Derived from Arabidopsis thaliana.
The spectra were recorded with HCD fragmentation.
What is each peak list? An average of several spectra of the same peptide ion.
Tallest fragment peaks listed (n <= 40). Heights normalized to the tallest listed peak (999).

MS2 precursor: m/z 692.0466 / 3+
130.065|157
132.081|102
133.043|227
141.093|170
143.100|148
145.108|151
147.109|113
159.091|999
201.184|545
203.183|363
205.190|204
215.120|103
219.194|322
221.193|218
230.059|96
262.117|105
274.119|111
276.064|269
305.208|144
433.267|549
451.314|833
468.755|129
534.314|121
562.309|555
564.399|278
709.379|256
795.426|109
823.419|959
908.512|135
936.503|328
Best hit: [iTRAQ8plex]-QEFNLLC[Carbamidomethyl]DWIK[iTRAQ8plex], confident, 99%
Order not shown by the fragments: L6-W9
Assignments: immonium W = 159.09, b4+ = 823.42, y1+ = 451.31, b2+ = 562.31, b1+ = 433.27, b5+ = 936.50, y2+ = 564.40, internal-C[Carbamidomethyl]D = 276.06, b3+ = 709.38, immonium C(cam) = 133.04, whole tag = 305.21, a5+ = 908.51, a2+ = 534.31, internal-LC[Carbamidomethyl] = 274.12, a4+ = 795.43, internal-FN = 262.12